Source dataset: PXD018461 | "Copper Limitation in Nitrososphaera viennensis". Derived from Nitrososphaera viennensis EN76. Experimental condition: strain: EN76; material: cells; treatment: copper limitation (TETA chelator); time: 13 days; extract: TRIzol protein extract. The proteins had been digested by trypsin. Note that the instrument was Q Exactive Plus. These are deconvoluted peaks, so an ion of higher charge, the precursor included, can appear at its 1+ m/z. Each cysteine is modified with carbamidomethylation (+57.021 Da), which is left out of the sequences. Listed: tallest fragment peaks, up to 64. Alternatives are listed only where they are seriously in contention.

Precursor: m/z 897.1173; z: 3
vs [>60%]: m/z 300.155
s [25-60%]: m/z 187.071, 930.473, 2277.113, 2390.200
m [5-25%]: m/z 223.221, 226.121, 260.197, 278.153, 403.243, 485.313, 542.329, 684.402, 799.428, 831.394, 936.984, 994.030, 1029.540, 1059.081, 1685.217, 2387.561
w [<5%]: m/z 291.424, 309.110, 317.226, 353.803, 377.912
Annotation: 260.197 -> y2, 485.313 -> y4, 542.329 -> y5, 684.402 -> y7, 799.428 -> y8, 930.473 -> y9, 1029.540 -> y10, 936.984 -> y17^2+, 2277.113 -> y20, 2390.200 -> y21, 187.071 -> b2, 300.155 -> b3, 226.121 -> int. PQ
Possible peptides:
#1 DAILCMLSDRIDKEVMDAAGPQLK 0.90
Mods: only the fixed ones
Theoretical neutral mass: 2688.3285 Da
Matched intensity: 81%
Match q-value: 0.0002
Order not fixed by the main ion series: D1-A2, C5-L7, S8-E14, P21-Q22, L23-K24